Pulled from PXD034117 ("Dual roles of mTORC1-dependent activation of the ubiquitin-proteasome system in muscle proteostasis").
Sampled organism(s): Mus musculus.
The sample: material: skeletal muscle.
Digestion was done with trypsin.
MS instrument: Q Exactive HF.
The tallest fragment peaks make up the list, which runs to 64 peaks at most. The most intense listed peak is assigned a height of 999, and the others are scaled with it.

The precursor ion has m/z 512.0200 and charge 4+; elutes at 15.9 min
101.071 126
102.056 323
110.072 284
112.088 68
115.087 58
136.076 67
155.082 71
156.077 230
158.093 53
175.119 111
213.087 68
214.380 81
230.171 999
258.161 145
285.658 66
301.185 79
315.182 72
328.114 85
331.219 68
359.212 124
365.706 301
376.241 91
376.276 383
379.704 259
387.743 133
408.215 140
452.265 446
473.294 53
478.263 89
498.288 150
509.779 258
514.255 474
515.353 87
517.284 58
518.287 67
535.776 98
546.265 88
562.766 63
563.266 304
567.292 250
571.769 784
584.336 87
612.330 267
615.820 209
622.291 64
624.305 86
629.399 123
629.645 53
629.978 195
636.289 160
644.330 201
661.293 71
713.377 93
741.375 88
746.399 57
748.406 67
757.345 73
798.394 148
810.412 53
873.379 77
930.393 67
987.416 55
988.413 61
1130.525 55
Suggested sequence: [TMT6plex]-ERNEGPDDEQNRK[TMT6plex] (secure, 99%)
Mods: a TMT 6/10/11-plex tag on the N-terminus and a TMT 6/10/11-plex tag on K13 | Chemical formula: C77[13C]8H139N25[15N]2O31 | Theoretical neutral mass: 2044.0339 Da | Mass error: +8.3 ppm | Share of listed intensity explained: 67% | Cleavages seen: 11 of 12 | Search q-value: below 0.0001 | Protein match: Palmdelphin (Palmd, Q9JHU2) | Location: 158-170 | Precursor neutral mass: 2044.051 Da
Labelled peaks:
101.071	imm Q
102.056	imm E
112.088	imm R-NH3
155.082	internal GP
213.087	internal PD
230.171	intact tag
258.161	b2++
315.182	b3++
328.114	internal PDD
331.219	a1
359.212	b1
376.276	y1
379.704	b4++
387.743	y4++
408.215	b5++
452.265	y5++
498.288	b2-NH3
509.779	y6++
514.255	b7++
515.353	y2-NH3
562.766	b8-H2O++
567.292	y7++
571.769	b8++
612.330	b3-NH3
615.820	y8++
629.399	y3-NH3
636.289	b9++
644.330	y9++
741.375	b4-NH3
757.345	b11++
798.394	b5-NH3